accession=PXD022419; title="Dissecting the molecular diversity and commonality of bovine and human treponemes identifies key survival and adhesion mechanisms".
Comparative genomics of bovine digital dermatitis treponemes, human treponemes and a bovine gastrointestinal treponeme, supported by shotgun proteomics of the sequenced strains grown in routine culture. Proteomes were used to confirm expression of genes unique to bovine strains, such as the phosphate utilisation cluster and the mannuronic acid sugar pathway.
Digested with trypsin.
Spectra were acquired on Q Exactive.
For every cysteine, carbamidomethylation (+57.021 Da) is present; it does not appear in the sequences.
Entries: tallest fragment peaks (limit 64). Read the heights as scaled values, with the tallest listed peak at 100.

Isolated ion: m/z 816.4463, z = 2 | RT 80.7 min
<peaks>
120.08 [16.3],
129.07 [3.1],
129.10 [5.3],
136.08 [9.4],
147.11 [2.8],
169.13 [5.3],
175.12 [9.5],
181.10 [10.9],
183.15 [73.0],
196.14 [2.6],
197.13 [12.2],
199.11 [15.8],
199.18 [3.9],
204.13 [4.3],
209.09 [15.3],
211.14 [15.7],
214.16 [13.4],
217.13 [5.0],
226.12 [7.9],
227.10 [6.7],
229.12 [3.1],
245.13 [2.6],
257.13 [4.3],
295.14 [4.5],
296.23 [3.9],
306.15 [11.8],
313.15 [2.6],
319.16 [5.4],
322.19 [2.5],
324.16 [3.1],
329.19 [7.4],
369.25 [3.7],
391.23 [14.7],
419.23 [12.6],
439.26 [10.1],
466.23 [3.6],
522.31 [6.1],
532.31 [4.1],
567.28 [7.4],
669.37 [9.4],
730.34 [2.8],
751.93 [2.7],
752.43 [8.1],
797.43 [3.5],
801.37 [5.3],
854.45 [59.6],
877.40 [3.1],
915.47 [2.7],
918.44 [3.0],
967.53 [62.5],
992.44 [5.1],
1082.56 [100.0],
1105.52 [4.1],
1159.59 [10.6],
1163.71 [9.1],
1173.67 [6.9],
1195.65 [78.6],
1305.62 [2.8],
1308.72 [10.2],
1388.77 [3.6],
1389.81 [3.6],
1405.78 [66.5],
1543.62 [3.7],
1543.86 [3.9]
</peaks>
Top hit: EPPIIDLGQFSIFR
Posterior probability: 0.99
Formula: C77H118N18O21
Calculated monoisotopic mass: 1630.8719 Da
Precursor neutral mass: 1630.878 Da
Stretches of unproven order: S11-I12
Fragment matches:
ion	m/z
y9	1082.56
y10	1195.65
internal-PI-28	183.15
y12	1405.78
y8	967.53
y7	854.45
imm F	120.08
a2	199.11
internal-PI	211.14
b2-18	209.09
b4-18	419.23
b3-18	306.15
y11	1308.72
internal-PIID	439.26
y1	175.12
y5	669.37
b2	227.10
y4	522.31
b5-18	532.31
y6	797.43
internal-ID	229.12
b3	324.16
y13^2	751.93
y2	322.19
Probably mixed in: AQGITGENFPQSLIDFYTFDGK/3 at m/z 816.73, with y1 147.11, y2 204.13, b3 257.13, y3 319.16, y4 466.23, y5 567.28, y6 730.34, y7 877.40, b9 918.44, y8 992.44, y9 1105.52